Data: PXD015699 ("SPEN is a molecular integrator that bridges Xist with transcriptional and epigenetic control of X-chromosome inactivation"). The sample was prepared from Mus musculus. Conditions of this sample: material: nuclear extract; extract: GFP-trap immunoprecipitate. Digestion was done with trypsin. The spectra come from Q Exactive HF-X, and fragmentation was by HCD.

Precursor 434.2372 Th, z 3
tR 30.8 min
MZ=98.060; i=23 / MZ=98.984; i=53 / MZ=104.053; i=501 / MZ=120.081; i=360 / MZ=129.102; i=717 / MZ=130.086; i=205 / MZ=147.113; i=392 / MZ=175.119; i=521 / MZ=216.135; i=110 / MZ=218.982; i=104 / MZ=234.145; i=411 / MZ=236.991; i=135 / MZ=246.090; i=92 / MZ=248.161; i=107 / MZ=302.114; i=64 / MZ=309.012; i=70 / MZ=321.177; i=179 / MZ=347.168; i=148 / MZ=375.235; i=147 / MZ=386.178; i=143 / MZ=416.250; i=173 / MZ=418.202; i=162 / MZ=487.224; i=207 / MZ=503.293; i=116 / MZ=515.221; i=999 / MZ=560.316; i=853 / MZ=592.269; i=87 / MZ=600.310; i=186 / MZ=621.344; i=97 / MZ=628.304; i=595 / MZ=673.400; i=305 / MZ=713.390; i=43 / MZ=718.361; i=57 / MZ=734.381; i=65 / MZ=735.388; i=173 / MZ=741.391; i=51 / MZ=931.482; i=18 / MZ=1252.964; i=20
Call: RDNELIGQTVR 0.99
Mods: none | Molecular formula: C53H93N19O19 | Intensity explained: 48% | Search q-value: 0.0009 | Source protein: Transcription elongation factor SPT5 (Supt5h, O55201) | Protein's organism: Mus musculus | Precursor neutral mass: 1299.690 Da
Fragment ions:
y1: 175.119
y3: 375.235
b3: 386.178
a4: 487.224
y4: 503.293
b4: 515.221
y5: 560.316
a5: 600.310
b5: 628.304
y6: 673.400
a6: 713.390
b6: 741.391